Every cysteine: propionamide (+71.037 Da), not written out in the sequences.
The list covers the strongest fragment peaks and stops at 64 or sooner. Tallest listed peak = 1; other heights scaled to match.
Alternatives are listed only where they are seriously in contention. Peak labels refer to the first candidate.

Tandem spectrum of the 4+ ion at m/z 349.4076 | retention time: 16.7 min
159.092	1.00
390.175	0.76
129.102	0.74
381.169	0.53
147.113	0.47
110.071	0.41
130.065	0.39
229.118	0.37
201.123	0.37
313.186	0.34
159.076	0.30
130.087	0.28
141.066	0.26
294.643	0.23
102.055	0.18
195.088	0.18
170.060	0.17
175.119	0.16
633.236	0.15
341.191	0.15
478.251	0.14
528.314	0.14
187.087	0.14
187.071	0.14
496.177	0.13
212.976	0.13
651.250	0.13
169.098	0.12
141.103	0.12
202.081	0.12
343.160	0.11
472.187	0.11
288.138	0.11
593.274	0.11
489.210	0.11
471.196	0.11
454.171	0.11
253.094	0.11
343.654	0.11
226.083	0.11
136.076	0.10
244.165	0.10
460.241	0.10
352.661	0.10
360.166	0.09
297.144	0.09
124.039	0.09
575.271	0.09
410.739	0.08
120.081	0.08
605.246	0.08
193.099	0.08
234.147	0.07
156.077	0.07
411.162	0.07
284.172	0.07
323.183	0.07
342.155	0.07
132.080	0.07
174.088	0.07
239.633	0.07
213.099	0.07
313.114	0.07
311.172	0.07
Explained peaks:
147.11 → y1 +K
284.17 → y2 +H
341.19 → y3 +G
478.25 → y4 +H
239.63 → y4++
593.27 → y5 +D
297.14 → y5++
390.18 → y7++ +GE
229.12 → b2 +VE
343.16 → b3 +N
129.10 → y1-H2O
130.09 → y1-NH3
323.18 → y3-H2O
460.24 → y4-H2O
575.27 → y5-H2O
288.14 → y5-H2O++
352.66 → y6-H2O++
381.17 → y7-H2O++
201.12 → a2
159.08 → internal GE-CO
174.09 → internal NS-CO
187.07 → internal GE
195.09 → internal HG
202.08 → internal NS
253.09 → internal DH
102.06 → E immonium
110.07 → H immonium
159.09 → W immonium
Leading candidate: VENSWGEDHGHK
How sure: 99%
Monoisotopic mass: 1393.6011 Da
Precursor error: +0.1 ppm
Share of listed intensity explained: 61%
Bonds covered: 8 of 11
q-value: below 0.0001
Source protein: Bleomycin hydrolase (BLMH, A0AAA9S1Z8)
Position in protein: 407-418
Precursor neutral mass: 1393.601 Da
Order taken from the database: V1-E2, S4-W5, G6-E7

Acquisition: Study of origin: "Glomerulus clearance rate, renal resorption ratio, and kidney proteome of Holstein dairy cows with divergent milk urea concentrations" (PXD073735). Organism of origin: Bos taurus. Experimental condition: strain: German Holstein; material: kidney cortex and medulla; medium: total mixed ration, 15% crude protein. Cleaved with trypsin. Acquisition instrument: Q Exactive HF.